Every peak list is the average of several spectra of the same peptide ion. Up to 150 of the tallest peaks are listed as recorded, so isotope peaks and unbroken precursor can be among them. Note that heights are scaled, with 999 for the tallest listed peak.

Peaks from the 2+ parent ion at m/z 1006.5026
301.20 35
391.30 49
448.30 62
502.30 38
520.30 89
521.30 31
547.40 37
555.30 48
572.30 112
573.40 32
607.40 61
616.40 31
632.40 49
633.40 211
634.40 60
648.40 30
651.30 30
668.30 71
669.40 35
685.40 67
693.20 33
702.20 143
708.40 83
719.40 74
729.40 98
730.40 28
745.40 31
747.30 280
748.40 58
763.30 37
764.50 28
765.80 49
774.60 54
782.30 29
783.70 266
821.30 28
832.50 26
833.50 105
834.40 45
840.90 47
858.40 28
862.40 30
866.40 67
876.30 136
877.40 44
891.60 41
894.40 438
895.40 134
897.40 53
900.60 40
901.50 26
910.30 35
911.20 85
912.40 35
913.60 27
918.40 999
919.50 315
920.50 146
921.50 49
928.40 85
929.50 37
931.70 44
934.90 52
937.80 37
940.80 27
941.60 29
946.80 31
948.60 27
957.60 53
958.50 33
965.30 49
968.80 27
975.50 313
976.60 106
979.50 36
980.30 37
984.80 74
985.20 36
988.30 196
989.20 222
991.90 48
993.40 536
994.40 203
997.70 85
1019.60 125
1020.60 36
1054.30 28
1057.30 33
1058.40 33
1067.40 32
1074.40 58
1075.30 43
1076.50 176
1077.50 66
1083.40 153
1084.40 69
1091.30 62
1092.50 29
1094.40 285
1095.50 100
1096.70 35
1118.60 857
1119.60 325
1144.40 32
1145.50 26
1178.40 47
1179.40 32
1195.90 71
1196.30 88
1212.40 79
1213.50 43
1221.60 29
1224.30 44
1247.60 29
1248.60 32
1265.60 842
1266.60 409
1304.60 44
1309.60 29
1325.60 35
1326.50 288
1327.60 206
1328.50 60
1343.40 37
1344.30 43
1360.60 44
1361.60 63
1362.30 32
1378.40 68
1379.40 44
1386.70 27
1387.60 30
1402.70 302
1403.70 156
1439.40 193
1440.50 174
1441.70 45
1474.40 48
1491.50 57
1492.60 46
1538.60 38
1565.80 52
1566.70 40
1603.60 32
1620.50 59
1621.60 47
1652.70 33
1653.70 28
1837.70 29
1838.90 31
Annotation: y4 at 520.30, y4 iso1 at 521.30, y5 at 607.40, y11^2+ at 633.40, y12^2+ at 702.20, y6 at 708.40, b6-H2O at 729.40, b6-H2O iso1 at 730.40, b6 at 747.30, b6 iso1 at 748.40, y13^2+ at 783.70, a7 at 866.40, b7-H2O at 876.30, b7-H2O iso1 at 877.40, b7 at 894.40, b7 iso1 at 895.40, y8 at 918.40, y8 iso1 at 919.50, b8 at 993.40, b8 iso1 at 994.40, prec-H2O^2+ at 997.70, y9 at 1019.60, y9 iso1 at 1020.60, b9-H2O at 1076.50, b9-H2O iso1 at 1077.50, b9 at 1094.40, b9 iso1 at 1095.50, y10 at 1118.60, y10 iso1 at 1119.60, y11-H2O at 1247.60, y11-NH3 at 1248.60, y11 at 1265.60, y11 iso1 at 1266.60, b11 at 1304.60, b12-H2O at 1387.60, y12 at 1402.70, y12 iso1 at 1403.70, y13 at 1565.80, y13 iso1 at 1566.70
Suggested sequence: MSLDYHFVTPLTSMTIR (prob. 0.99)
PTMs: none; Calculated monoisotopic mass: 2010.9907 Da; Bonds covered: 9 of 16; Order taken from the database: M1-D4, P10-L11, M14-R17

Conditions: The origin of the sample is Rattus norvegicus. Peptides were fragmented with CID. The fragment scans are low resolution (about ±0.5 m/z).